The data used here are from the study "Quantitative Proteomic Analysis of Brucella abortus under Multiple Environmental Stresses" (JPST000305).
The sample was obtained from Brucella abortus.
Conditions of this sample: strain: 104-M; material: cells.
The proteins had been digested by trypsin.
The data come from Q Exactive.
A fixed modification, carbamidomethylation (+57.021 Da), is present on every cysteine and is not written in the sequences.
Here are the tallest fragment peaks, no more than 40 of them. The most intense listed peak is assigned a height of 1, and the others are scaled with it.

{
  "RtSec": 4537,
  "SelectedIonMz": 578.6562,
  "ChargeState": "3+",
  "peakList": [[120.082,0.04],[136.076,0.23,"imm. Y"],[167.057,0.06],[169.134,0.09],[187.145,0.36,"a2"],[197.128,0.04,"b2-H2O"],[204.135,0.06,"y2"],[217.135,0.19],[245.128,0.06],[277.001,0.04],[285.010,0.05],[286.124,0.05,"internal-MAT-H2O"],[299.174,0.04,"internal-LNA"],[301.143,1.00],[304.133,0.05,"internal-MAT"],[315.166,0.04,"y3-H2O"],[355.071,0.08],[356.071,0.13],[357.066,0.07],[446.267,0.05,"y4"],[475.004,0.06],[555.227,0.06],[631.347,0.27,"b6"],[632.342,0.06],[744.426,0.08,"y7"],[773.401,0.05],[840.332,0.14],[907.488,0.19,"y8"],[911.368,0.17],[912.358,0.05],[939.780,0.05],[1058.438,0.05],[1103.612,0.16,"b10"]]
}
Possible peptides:
- TLMATLPVYLNALEGK (very likely)
Cleavages seen: 6 of 15 | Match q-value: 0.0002 | Organism: Brucella abortus